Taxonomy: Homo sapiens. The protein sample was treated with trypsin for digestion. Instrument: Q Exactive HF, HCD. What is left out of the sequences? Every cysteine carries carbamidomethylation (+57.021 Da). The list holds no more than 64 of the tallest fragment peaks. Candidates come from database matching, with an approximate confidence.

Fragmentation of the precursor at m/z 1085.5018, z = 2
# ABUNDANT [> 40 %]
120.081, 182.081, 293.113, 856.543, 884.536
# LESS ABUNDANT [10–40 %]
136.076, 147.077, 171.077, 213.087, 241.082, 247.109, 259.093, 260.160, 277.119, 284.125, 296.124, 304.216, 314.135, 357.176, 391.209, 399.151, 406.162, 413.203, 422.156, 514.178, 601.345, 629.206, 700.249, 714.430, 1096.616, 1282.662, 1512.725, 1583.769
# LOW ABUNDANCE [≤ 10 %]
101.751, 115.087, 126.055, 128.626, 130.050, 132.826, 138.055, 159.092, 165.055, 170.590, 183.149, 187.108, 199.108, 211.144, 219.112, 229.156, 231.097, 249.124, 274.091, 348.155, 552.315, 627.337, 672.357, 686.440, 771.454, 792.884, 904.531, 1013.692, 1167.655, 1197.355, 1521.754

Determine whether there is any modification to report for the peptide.
No modifications to list.

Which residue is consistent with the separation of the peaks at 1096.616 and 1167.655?
Gap of 71.039 observed, consistent with residue mass 71.037 for alanine (A).

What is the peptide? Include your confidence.
SFRPLLGLPDADDDAFEEY, firm, 99%

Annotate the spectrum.
F immonium (120.081) | b(8)+ (884.536) | y(2)-H2O+ (293.113) | y(1)+ (182.081) | a(8)+ (856.543) | b(3)+ (391.209) | internal PDADDD (629.206) | internal FE (277.119) | Y immonium (136.076) | b(14)+ (1512.725) | internal PD (213.087) | internal EE (259.093) | internal PDAD (399.151) | b(6)+ (714.430) | b(10)+ (1096.616) | internal EE-H2O (241.082) | internal PDADD (514.178) | b(15)+ (1583.769) | y(3)-H2O+ (422.156) | internal FEE (406.162) | b(5)+ (601.345) | internal PDA (284.125) | b(7)+ (771.454) | b(11)+ (1167.655) | internal AF (219.112) | internal EE-CO (231.097) | internal AFE (348.155) | a(6)+ (686.440) | internal PL (211.144) | internal FE-CO (249.124) | internal PL-CO (183.149)

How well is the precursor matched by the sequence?
Calculation gives m/z 1085.5024, hence an error of -0.5 ppm.